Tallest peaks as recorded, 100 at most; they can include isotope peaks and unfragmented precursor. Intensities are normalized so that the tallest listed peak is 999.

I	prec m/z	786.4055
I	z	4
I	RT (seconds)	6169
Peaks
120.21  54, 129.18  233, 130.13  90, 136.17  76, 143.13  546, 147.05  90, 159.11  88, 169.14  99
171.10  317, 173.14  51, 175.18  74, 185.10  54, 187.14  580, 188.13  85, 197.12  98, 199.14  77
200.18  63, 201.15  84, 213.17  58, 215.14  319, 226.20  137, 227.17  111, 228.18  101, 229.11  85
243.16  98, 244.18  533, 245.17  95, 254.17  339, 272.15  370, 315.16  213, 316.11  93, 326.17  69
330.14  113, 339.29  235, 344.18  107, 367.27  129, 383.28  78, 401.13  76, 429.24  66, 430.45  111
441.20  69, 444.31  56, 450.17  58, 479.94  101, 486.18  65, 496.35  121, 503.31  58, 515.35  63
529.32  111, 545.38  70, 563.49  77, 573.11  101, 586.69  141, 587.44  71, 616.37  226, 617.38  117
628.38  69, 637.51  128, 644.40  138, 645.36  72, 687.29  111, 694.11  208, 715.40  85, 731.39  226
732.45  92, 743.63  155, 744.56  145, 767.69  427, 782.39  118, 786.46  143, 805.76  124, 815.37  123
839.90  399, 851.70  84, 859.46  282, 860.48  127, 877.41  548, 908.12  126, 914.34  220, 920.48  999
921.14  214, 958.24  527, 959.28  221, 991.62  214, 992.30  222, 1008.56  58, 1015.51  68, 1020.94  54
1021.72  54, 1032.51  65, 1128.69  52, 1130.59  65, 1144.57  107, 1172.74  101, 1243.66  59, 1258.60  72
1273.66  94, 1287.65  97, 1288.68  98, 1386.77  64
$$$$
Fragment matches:
* 147.05 = y(1)
* 244.18 = y(2)
* 315.16 = y(3)
* 444.31 = y(4)
* 515.35 = y(5)
* 616.37 = y(6)
* 731.39 = y(7)
* 859.46 = y(8)
* 430.45 = y(8)²⁺
* 479.94 = y(9)²⁺
* 529.32 = y(10)²⁺
* 1172.74 = y(11)
* 1287.65 = y(12)
* 644.40 = y(12)²⁺
* 1386.77 = y(13)
* 743.63 = y(14)²⁺
* 908.12 = y(17)²⁺
* 767.69 = y(21)³⁺
* 805.76 = y(22)³⁺
* 1258.60 = y(23)²⁺
* 839.90 = y(23)³⁺
* 877.41 = y(24)³⁺
* 920.48 = y(25)³⁺
* 991.62 = y(27)³⁺
* 171.10 = b(2)
* 272.15 = b(3)
* 1128.69 = b(10)
* 226.20 = y(2)-H2O
* 254.17 = b(3)-H2O
* 367.27 = b(4)-H2O
* 143.13 = a(2)
* 496.35 = b(5)-H2O or y(14)³⁺
* 958.24 = y(18)²⁺ or y(26)³⁺
* 617.38 = y(6)+i
* 732.45 = y(7)+i
* 860.48 = y(8)+i
* 1288.68 = y(12)+i
Best match: GLTIELTDERVTAEEVVDDVVKDTAEAPK
Posterior probability: 0.99
Other possibilities: none
Share of listed intensity explained: 55%; Backbone bonds with an ion: 23 of 28; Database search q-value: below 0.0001; Protein match: DNA gyrase subunit B (gyrB, A0QNE0); Taxon: Mycolicibacterium smegmatis

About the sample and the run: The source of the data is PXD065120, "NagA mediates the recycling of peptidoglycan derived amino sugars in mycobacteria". The material is from Mycolicibacterium smegmatis. Peptides were produced with trypsin as the protease. MS instrument: Orbitrap Fusion. Fragment m/z values are accurate only to about 0.5.